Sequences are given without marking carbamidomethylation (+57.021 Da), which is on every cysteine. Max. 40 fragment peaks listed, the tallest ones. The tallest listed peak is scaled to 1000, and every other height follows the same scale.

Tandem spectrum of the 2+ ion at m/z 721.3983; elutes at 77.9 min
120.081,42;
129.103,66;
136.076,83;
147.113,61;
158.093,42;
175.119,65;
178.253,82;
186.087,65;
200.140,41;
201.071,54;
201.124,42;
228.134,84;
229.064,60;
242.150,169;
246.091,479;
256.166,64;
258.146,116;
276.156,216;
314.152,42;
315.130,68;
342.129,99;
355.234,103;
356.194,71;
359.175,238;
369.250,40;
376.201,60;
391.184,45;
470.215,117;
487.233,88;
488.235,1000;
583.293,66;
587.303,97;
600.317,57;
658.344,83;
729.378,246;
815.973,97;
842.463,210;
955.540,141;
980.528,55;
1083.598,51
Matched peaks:
  129.103 y(1)-H2O
  147.113 y(1)
  200.140 int NL-CO
  228.134 int NL
  229.064 b(2)-NH3
  242.150 int LQ
  246.091 b(2)
  256.166 int IAA
  258.146 y(2)-H2O
  276.156 y(2)
  342.129 int PDE
  355.234 int LQL
  356.194 int NLQ
  359.175 b(3)
  369.250 int LIAA
  391.184 y(3)
  487.233 b(4)
  488.235 y(4)
  583.293 b(5)-NH3
  587.303 y(5)
  600.317 b(5)
  658.344 y(6)
  729.378 y(7)
  842.463 y(8)
  955.540 y(9)
  1083.598 y(10)
Putative peptide: MNLQLIAAVPDEK 0.90
Modified residues: none; Precursor mass error: +12.1 ppm; Explained intensity: 81%; Backbone bonds with an ion: 11 of 12; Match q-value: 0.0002; Order taken from the database: M1-N2

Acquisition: Sampled organism(s): Moorella thermoacetica ATCC 39073. Sample conditions: strain: ATCC 39073. Digested with trypsin. Instrument: Orbitrap Fusion Lumos, HCD.